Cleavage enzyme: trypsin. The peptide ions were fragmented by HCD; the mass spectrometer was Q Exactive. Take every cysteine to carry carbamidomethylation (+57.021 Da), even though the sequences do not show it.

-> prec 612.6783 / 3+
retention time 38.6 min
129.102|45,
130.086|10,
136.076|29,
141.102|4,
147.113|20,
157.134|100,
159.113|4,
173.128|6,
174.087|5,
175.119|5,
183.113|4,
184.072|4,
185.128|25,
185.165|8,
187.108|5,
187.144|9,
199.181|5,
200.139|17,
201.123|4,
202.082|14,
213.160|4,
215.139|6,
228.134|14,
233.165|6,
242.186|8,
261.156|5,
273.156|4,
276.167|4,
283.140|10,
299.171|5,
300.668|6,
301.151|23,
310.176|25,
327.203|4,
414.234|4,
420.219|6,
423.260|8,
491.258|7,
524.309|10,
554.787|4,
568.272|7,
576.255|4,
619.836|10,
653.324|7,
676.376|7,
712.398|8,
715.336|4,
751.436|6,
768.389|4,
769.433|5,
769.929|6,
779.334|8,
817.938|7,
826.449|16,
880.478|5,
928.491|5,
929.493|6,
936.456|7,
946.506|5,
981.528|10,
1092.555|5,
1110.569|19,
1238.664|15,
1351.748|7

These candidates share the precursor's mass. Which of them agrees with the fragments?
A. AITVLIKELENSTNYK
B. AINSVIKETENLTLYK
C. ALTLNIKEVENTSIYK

B (AINSVIKETENLTLYK).

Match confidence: 99%
Explained peaks:
y1-18: 129.102
y1-17: 130.086
imm(Y): 136.076
y1: 147.113
a2: 157.134
int(SV-28): 159.113
int(NS-28): 174.087
int(NS-18): 184.072
b2: 185.128
int(VI-28): 185.165
int(SV): 187.108
int(LT-28): 187.144
int(IN-28): 200.139
int(NS): 202.082
int(VI): 213.160
int(LT): 215.139
int(IN): 228.134
int(IK): 242.186
int(NSV-18): 283.140
b3: 299.171
int(NSV): 301.151
y2: 310.176
int(INSV): 414.234
y3: 423.260
y4: 524.309
y10^2+: 619.836
y11^2+: 676.376
y6: 751.436
y13^2+: 769.433
y13^2+ isotope: 769.929
y14-17^2+: 817.938
y14^2+: 826.449
y7: 880.478
y8: 981.528
y9-18: 1092.555
y9: 1110.569
y10: 1238.664
y11: 1351.748